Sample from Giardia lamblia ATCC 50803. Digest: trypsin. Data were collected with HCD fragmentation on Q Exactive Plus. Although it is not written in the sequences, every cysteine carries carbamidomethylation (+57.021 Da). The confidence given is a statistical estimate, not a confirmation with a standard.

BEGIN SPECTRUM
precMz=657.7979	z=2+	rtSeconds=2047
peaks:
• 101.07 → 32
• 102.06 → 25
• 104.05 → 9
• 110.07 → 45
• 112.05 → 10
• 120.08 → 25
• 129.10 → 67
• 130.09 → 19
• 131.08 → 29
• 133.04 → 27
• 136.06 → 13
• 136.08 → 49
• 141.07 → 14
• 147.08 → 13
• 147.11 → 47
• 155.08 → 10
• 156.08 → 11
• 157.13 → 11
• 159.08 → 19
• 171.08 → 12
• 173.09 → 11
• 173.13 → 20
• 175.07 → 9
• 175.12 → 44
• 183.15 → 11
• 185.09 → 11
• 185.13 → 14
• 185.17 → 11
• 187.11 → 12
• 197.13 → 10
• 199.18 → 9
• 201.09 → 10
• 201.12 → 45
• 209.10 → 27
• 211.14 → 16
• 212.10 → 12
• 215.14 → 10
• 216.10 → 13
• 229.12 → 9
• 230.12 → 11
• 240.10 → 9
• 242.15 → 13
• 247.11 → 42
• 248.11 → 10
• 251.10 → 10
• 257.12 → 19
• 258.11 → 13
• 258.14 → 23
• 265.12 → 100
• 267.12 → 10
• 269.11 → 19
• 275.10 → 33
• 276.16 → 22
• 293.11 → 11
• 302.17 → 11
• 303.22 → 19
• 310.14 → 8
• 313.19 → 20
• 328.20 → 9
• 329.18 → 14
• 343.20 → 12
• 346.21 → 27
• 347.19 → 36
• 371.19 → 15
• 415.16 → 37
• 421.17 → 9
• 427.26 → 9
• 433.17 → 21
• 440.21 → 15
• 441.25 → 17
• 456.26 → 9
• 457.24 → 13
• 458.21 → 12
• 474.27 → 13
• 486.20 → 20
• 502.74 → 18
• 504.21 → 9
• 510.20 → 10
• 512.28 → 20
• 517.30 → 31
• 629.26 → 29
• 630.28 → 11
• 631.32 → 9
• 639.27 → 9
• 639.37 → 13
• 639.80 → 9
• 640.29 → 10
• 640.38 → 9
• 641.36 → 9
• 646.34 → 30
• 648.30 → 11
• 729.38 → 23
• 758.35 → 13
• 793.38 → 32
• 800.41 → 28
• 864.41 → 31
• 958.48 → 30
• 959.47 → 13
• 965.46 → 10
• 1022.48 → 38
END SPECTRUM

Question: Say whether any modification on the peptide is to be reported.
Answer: Yes. Reportable: oxidation on M6.

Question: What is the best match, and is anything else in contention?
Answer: EYGTAM[Oxidation]EGLAEK
How sure: confident, 99%

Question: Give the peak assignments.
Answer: 102.06 = a1; 104.05 = Imm-M; 129.10 = y1-H2O; 130.09 = y1-NH3; 136.08 = Imm-Y; 147.11 = y1; 212.10 = int(GTA-H2O); 230.12 = int(GTA); 242.15 = int(GLA); 258.14 = y2-H2O; 265.12 = a2; 275.10 = b2-H2O; 276.16 = y2; 293.11 = b2; 329.18 = y3-H2O; 347.19 = y3; 371.19 = int(EGLA); 433.17 = b4-H2O; 502.74 = y10-H2O^2+; 504.21 = b5-H2O; 517.30 = y5; 646.34 = y6; 729.38 = y7-CH4SO; 793.38 = y7; 800.41 = y8-CH4SO; 864.41 = y8; 958.48 = y10-CH4SO; 965.46 = y9; 1022.48 = y10

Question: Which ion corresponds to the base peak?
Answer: m/z 265.12 is identified as a2, representing the first 2 residues (EY), charge 1+, minus CO.

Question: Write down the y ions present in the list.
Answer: y1, y2, y3, y5, y6, y7, y8, y9 and y10.

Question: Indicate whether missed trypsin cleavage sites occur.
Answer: There are none.

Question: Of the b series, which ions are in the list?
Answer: b2.